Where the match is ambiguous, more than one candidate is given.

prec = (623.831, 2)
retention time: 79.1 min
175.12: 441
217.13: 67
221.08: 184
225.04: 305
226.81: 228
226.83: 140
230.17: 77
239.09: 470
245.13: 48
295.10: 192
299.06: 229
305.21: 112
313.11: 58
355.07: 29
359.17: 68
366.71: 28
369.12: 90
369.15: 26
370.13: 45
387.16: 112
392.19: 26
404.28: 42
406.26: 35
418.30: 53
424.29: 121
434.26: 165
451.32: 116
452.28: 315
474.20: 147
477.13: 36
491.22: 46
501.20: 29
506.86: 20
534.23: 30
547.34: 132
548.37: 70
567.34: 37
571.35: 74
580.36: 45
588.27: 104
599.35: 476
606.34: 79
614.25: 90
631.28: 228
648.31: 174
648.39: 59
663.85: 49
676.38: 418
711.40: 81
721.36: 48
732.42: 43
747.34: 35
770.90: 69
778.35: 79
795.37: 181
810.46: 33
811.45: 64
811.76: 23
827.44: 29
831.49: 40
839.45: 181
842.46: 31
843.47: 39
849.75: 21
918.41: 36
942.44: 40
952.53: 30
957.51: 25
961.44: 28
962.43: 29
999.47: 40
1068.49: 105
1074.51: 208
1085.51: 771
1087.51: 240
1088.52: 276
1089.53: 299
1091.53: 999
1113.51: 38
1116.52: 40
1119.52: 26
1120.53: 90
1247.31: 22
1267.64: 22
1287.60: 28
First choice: (tmtpro)-FFPFNDR
Confidence: fairly confident, 95%
Modified residues: a TMTpro tag on the N-terminus
Calculated mass: 1245.6467 Da
Neutral mass: 1245.647 Da
Assignments: 175.12 (y1) | 648.31 (y5) | 795.37 (y6) | 452.28 (b1) | 599.35 (b2) | 843.47 (b4) | 957.51 (b5) | 387.16 (y3-NH3) | 534.23 (y4-NH3) | 631.28 (y5-NH3) | 778.35 (y6-NH3) | 424.29 (a1) | 571.35 (a2) | 359.17 (internal-PFN) | 392.19 (internal-FPF) | 474.20 (internal-PFND) | 305.21 (cleaved tag)

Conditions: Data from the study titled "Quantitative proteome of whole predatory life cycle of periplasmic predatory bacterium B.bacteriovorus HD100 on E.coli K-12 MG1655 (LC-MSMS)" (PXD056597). Organism: Bdellovibrio bacteriovorus HD100. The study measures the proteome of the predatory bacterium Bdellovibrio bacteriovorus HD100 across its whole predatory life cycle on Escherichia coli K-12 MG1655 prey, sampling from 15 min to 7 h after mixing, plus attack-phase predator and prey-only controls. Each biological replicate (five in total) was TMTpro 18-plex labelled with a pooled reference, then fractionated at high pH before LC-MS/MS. Experimental condition: strain: HD100 and K-12 MG1655; material: cell pellet; genotype: wild type; medium: Ca/HEPES buffer. enzyme=trypsin. Mass spectrometer: Orbitrap Fusion Lumos.